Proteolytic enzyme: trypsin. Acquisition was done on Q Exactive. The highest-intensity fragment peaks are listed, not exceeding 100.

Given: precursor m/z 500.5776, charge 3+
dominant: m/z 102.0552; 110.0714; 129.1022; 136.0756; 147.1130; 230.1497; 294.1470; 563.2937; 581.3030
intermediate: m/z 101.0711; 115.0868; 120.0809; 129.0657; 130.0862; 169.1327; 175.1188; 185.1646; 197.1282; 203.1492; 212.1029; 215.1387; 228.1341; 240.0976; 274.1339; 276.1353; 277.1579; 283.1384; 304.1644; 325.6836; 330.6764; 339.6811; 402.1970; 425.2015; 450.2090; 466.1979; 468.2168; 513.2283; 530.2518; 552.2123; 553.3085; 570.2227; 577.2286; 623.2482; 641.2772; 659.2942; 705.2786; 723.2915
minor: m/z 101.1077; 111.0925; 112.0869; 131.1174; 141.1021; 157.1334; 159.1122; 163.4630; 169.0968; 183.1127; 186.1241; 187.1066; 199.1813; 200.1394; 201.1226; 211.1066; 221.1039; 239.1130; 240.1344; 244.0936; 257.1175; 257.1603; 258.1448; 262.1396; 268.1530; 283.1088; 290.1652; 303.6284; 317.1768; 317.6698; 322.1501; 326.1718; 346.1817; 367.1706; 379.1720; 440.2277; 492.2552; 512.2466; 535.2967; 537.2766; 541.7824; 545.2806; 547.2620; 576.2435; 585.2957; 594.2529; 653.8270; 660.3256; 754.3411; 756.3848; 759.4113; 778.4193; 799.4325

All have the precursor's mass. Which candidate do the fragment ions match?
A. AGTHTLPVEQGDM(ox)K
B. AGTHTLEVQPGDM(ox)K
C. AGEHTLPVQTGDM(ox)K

Candidate A. The b and y ion matches total 10 for A, 7 for B and 4 for C.

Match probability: 0.99
What each peak is:
* 101.0711 = a2
* 101.1077 = imm(K)
* 102.0552 = imm(E)
* 110.0714 = imm(H)
* 129.0657 = b2
* 129.1022 = y1-H2O
* 130.0862 = y1-NH3
* 147.1130 = y1
* 212.1029 = b3-H2O
* 230.1497 = y2-CH4SO
* 276.1353 = y2-H2O
* 294.1470 = y2
* 326.1718 = int(PVE)
* 330.6764 = b7-H2O^2+
* 339.6811 = b7^2+
* 367.1706 = b4
* 402.1970 = y4-CH4SO
* 450.2090 = b5-H2O
* 466.1979 = y4
* 468.2168 = b5
* 530.2518 = y5-CH4SO
* 537.2766 = b11-H2O^2+
* 553.3085 = a6
* 563.2937 = b6-H2O
* 576.2435 = y5-H2O
* 577.2286 = y5-NH3
* 581.3030 = b6
* 594.2529 = y5
* 659.2942 = y6-CH4SO
* 705.2786 = y6-H2O
* 723.2915 = y6
* 759.4113 = b8-H2O